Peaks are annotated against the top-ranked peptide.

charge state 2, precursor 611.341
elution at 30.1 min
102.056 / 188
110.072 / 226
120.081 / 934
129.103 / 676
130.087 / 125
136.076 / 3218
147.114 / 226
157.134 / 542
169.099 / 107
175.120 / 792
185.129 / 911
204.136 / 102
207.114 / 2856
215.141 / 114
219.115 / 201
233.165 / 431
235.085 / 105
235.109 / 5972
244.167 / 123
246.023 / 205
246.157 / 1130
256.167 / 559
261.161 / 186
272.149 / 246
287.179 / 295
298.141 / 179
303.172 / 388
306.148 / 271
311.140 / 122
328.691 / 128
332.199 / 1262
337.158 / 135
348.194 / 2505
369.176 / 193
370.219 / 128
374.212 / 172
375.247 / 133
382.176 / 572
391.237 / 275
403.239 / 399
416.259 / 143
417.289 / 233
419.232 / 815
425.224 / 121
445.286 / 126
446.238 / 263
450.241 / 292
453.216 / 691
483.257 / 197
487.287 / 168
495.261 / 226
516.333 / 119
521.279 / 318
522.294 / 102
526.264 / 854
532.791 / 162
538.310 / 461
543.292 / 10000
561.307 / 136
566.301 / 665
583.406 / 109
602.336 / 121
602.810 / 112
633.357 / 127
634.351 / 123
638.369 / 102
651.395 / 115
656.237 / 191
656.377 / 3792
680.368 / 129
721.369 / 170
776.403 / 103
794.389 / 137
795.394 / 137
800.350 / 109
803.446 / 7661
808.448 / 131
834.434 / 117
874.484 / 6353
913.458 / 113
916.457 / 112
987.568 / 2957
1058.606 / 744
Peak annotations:
ion	m/z
y1	175.120
y2	246.157
y4	446.238
y5	543.292
y5^2	272.149
y6	656.377
y6^2	328.691
y7	803.446
y8	874.484
y9	987.568
y10	1058.606
b2	235.109
b3	348.194
b4	419.232
b5	566.301
y5-NH3	526.264
y6-H2O	638.369
a2	207.114
a4	391.237
precursor-H2O^2	602.336
int. AL-CO	157.134
int. PA	169.099
int. AL	185.129
int. AF	219.115
int. FI-CO	233.165
int. ALA	256.167
int. FI	261.161
int. PAE	298.141
int. LAF	332.199
int. PAEA	369.176
int. ALAF	403.239
int. LAFI	445.286
Imm-E	102.056
Imm-F	120.081
Imm-Y	136.076
Best match: YALAFIPAEAR
Reliability: 99%
Elemental formula: C58H88N14O15
Calculated monoisotopic mass: 1220.6554 Da
Bonds covered: 9 of 10
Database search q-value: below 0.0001
Protein: YvlB/LiaX N-terminal domain-containing protein (DEACI_0703, A0A8S0WLK9)
Protein positions: 102-112
Order taken from the database: A8-E9

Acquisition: Sample species: Acididesulfobacillus acetoxydans. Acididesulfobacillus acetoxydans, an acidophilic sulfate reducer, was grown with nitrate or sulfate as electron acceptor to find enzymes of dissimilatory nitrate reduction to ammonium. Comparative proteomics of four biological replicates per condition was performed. Protein cleavage by trypsin. Recorded with HCD fragmentation (instrument: Orbitrap Exploris 480).